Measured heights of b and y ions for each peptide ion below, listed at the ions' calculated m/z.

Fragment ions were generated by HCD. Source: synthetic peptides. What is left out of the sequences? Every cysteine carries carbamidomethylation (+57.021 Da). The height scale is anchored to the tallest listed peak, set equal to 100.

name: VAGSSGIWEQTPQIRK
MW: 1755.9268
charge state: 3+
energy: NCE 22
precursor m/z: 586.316
m/z, Abundance, annotation
999.558, 1, y8
887.426, 1, b9
870.516, 1, y7
829.436, 40, y15^2
793.918, 100, y14^2
765.407, 6, y13^2
758.383, 1, b8
742.457, 1, y6
721.891, 9, y12^2
678.375, 5, y11^2
649.864, 1, y10^2
641.409, 1, y5
593.322, 2, y9^2
572.304, 1, b7
500.283, 1, y8^2
402.198, 1, b5
321.208, 1, y5^2
315.166, 1, b4
303.214, 1, y2
228.134, 2, b3
171.113, 19, b2
147.113, 1, y1

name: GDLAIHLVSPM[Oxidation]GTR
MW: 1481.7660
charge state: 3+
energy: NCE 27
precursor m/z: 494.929
m/z, Abundance, annotation
1013.520, 3, y9
906.504, 12, b9
876.461, 24, y8
819.472, 11, b8
763.377, 27, y7
720.404, 14, b7
713.380, 1, y13^2
664.308, 45, y6
655.866, 57, y12^2
607.320, 7, b6
599.324, 71, y11^2
577.276, 51, y5
575.800, 1, b11^2
563.805, 33, y10^2
507.263, 51, y9^2
502.282, 2, b10^2
480.223, 13, y4
470.261, 2, b5
453.756, 2, b9^2
410.240, 3, b8^2
360.706, 1, b7^2
357.177, 8, b4
333.188, 15, y3
332.658, 26, y6^2
289.142, 100, y5^2
286.140, 21, b3
276.167, 1, y2
240.615, 1, y4^2
175.119, 2, y1
173.056, 19, b2

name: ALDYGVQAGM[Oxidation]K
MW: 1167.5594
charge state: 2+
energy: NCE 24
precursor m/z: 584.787
m/z, Abundance, annotation
1097.530, 1, y10
1022.461, 2, b10
984.445, 100, y9
875.426, 1, b9
869.419, 46, y8
818.404, 3, b8
747.367, 3, b7
706.355, 83, y7
649.334, 17, y6
619.309, 11, b6
550.265, 34, y5
549.268, 12, y10^2
520.240, 8, b5
492.726, 17, y9^2
463.219, 9, b4
435.213, 22, y8^2
422.207, 20, y4
353.681, 1, y7^2
351.170, 14, y3
325.171, 1, y6^2
300.155, 75, b3
294.148, 3, y2
185.128, 65, b2
147.113, 5, y1

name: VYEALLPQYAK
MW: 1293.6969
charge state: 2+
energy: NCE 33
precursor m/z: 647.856
m/z, Abundance, annotation
1195.636, 13, y10
832.493, 51, y7
719.409, 100, y6
606.325, 25, y5
576.303, 9, b5
463.219, 9, b4
147.113, 20, y1

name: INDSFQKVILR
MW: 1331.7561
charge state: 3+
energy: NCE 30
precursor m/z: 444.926
m/z, Abundance, annotation
990.609, 2, y8
903.577, 3, y7
756.509, 4, y6
628.450, 9, y5
610.343, 100, y10^2
553.322, 39, y9^2
500.355, 14, y4
495.808, 18, y8^2
452.292, 4, y7^2
401.287, 13, y3
288.203, 6, y2
228.134, 5, b2
175.119, 10, y1

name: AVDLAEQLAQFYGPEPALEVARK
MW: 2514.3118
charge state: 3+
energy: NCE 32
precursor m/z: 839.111
m/z, Abundance, annotation
1675.880, 10, y15
1604.843, 7, y14
1476.785, 24, y13
1329.716, 46, y12
1173.110, 20, y21^2
1166.653, 73, y11
1115.597, 11, y20^2
1109.631, 34, y10
1059.055, 22, y19^2
1023.536, 13, y18^2
1012.579, 8, y9
959.015, 12, y17^2
911.483, 6, b9
894.986, 12, y16^2
883.536, 70, y8
838.444, 19, y15^2
802.925, 8, y14^2
786.483, 6, y7
738.896, 10, y13^2
727.362, 8, b7
715.446, 9, y6
665.362, 11, y12^2
602.362, 16, y5
599.304, 5, b6
583.830, 20, y11^2
555.319, 12, y10^2
473.319, 15, y4
470.261, 12, b5
442.272, 18, y8^2
399.224, 18, b4
374.251, 14, y3
303.214, 7, y2
286.140, 100, b3
171.113, 43, b2
147.113, 6, y1

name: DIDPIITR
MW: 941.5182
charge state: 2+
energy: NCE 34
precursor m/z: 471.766
m/z, Abundance, annotation
714.414, 27, y6
599.388, 100, y5
502.335, 12, y4
441.198, 1, b4
389.251, 17, y3
357.711, 1, y6^2
344.145, 3, b3
300.197, 14, y5^2
276.167, 6, y2
229.118, 15, b2
175.119, 7, y1